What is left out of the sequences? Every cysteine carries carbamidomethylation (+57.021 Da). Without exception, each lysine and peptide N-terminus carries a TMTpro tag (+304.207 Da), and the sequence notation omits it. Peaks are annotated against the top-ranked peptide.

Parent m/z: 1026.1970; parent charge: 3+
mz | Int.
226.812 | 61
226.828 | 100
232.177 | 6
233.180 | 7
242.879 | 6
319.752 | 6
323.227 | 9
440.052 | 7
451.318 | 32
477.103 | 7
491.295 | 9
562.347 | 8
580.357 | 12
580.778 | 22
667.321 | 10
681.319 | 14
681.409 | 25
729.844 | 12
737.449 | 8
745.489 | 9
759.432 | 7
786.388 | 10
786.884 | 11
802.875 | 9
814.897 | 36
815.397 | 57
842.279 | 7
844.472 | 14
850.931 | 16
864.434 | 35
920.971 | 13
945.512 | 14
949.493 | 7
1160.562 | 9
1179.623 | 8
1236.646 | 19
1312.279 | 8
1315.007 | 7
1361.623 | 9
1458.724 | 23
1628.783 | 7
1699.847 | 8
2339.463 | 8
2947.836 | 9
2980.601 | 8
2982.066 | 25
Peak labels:
  451.318 y1
  580.357 y2
  681.409 y3
  844.472 y4
  945.512 y5
  1179.623 y7
  1236.646 y8
  1160.562 b6
  580.778 b6++
  1361.623 b8
  681.319 b8++
  729.844 b9++
  786.388 b10++
  1628.783 b11
  814.897 b11++
  864.434 b12++
  920.971 b13++
  949.493 b14++
  562.347 y2-H2O
  786.884 b10++ isotope
  815.397 b11++ isotope
Proposed sequence: YRYEEDNSPLGVIGSFTYTEK 99%
Mods: only the fixed ones
Calculated monoisotopic mass: 3075.5686 Da
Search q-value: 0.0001
Observed mass: 3075.569 Da
Order taken from the database: Y1-D6, N7-S8, S15-F16

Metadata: enzyme=trypsin. The instrument was Orbitrap Fusion Lumos.